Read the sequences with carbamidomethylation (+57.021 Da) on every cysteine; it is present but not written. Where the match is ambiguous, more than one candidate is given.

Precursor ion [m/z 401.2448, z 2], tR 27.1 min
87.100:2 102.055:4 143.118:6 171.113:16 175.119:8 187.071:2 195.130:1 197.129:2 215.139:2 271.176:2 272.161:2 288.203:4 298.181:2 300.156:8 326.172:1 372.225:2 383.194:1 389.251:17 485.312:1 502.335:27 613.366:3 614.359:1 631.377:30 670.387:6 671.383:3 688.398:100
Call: LGELTLR (99%)
PTMs: none | Chemical formula: C35H64N10O11 | Calculated mass: 800.4756 Da | Precursor error: -0.7 ppm | Matched intensity: 96% | Protein match: Ribose-phosphate pyrophosphokinase (prs, A0A0D8FVT9) | Position in protein: 32-38
Marked peaks:
y1 175.12
y2 288.20
y3 389.25
y4 502.34
y5 631.38
y6 688.40
b2 171.11
b3 300.16
y2-NH3 271.18
y3-NH3 372.23
y4-NH3 485.31
y5-H2O 613.37
y6-H2O 670.39
a2 143.12
a3 272.16
internal GE 187.07
internal LT-H2O 197.13
internal LT 215.14
imm. E 102.06

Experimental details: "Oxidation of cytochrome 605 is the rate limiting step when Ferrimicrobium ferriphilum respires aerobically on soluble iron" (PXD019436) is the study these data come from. The sample was sourced from Ferrimicrobium acidiphilum DSM 19497. The sample: strain: DSM 19497; material: cells. Cleaved with trypsin. Precursors were fragmented using HCD; instrument: Orbitrap Fusion.